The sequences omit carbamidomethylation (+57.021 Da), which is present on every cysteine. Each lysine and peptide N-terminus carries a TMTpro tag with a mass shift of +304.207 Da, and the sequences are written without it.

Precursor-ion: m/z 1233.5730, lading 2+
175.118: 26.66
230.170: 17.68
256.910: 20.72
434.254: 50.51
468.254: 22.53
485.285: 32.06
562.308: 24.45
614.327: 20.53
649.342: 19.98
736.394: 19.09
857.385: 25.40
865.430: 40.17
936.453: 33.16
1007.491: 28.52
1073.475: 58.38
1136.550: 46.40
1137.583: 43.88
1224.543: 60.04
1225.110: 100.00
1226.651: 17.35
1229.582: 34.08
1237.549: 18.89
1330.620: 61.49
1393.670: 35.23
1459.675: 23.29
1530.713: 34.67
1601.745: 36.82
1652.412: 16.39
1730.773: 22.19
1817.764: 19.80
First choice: EQSSEAAETGVSENEENPVR [firm]
Elemental formula: C93[13C]7H161N27[15N]2O43
Precursor error: -6.7 ppm
Bond coverage: 13 of 19
Precursor neutral mass: 2465.131 Da
Fragment annotation: 175.118 -> y1; 485.285 -> y4; 614.327 -> y5; 1073.475 -> y9; 1229.582 -> y11; 1330.620 -> y12; 1459.675 -> y13; 1530.713 -> y14; 1601.745 -> y15; 1730.773 -> y16; 434.254 -> b1; 562.308 -> b2; 649.342 -> b3; 736.394 -> b4; 865.430 -> b5; 936.453 -> b6; 1007.491 -> b7; 1136.550 -> b8; 1393.670 -> b11; 468.254 -> y4-NH3; 857.385 -> y16-NH3^2

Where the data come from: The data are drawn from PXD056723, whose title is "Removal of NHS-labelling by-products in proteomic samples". The study covers Homo sapiens and Bos taurus. Recorded for this sample: strain: Expi293; material: cell line tryptic peptides; treatment: Tris quench. Digested with trypsin. Precursors were fragmented using HCD; instrument: Orbitrap Ascend.